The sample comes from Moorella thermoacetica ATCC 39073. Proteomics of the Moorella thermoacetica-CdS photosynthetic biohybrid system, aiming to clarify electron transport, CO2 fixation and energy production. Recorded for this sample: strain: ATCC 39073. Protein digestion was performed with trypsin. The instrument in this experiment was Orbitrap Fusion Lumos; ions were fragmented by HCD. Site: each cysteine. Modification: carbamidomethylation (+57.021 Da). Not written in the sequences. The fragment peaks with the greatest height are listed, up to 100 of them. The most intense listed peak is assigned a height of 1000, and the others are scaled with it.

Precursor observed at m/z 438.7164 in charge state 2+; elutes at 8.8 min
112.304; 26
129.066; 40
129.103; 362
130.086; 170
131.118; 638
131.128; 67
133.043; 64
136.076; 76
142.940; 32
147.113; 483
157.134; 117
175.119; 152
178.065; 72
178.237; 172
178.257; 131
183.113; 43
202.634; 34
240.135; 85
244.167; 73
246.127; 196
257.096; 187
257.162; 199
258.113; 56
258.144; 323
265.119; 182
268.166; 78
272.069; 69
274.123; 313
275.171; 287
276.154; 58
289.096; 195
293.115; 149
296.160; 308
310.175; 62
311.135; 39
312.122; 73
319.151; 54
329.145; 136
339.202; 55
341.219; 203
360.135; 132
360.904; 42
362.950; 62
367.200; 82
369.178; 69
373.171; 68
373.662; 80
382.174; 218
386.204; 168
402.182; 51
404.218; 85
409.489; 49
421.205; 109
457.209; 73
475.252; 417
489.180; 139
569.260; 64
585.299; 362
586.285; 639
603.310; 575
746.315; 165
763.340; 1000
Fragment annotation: y1 147.113, y2 275.171, y3 404.218, y4 475.252, y5 603.310, y6 763.340, y6 2+ 382.174, b2 274.123, b3 402.182, y1-H2O 129.103, y1-NH3 130.086, y2-H2O 257.162, y2-NH3 258.144, y3-H2O 386.204, y5-H2O 585.299, y5-NH3 586.285, y6-NH3 746.315, y6-H2O 2+ 373.171, y6-NH3 2+ 373.662, a2 246.127, internal CQ 289.096, internal QAE-H2O 311.135, internal QAE 329.145, internal CQA 360.135, internal CQAE 489.180, immonium C(cam) 133.043
Peptide call: LCQAEQK (prob. 99%)
Mods: only the fixed ones
Explained intensity: 64%
Bonds covered: 6 of 6
Neutral mass: 875.418 Da
Order taken from the database: none